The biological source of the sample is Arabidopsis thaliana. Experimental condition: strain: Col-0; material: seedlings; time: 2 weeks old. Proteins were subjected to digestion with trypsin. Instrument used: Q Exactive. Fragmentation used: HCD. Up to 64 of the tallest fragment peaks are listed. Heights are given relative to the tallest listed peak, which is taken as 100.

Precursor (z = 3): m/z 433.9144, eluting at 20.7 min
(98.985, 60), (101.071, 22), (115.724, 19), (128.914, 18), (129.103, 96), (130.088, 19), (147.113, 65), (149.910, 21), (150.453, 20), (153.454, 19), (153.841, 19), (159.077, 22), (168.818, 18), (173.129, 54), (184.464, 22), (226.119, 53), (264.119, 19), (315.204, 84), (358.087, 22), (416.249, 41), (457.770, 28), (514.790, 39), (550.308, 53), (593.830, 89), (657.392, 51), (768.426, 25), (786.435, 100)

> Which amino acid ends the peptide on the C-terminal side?
Lysine (K).

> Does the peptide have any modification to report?
No modifications to list.

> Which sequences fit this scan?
{"LSANKELQTPAK": "99%"}

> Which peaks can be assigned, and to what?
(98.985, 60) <unknown>, (101.071, 22) <immonium Q>, (115.724, 19) <unknown>, (128.914, 18) <unknown>, (129.103, 96) <y(1)-H2O>, (130.088, 19) <y(1)-NH3>, (147.113, 65) <y(1)>, (149.910, 21) <unknown>, (150.453, 20) <unknown>, (153.454, 19) <unknown>, (153.841, 19) <unknown>, (159.077, 22) <int. SA>, (168.818, 18) <unknown>, (173.129, 54) <a(2)>, (184.464, 22) <unknown>, (226.119, 53) <unknown>, (264.119, 19) <unknown>, (315.204, 84) <y(3)>, (358.087, 22) <unknown>, (416.249, 41) <y(4)>, (457.770, 28) <y(8)²⁺>, (514.790, 39) <y(9)²⁺>, (550.308, 53) <y(10)²⁺>, (593.830, 89) <y(11)²⁺>, (657.392, 51) <y(6)>, (768.426, 25) <y(7)-H2O>, (786.435, 100) <y(7)>

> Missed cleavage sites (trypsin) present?
The peptide has 1, after K5.

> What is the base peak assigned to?
What appears at m/z 786.435 is y(7), namely the last 7 residues (ELQTPAK), charge 1+.

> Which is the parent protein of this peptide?
Coilin (COIL, Q8RWK8), residues 534 to 545.

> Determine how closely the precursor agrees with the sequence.
+1.5 ppm, based on a calculated m/z of 433.9137.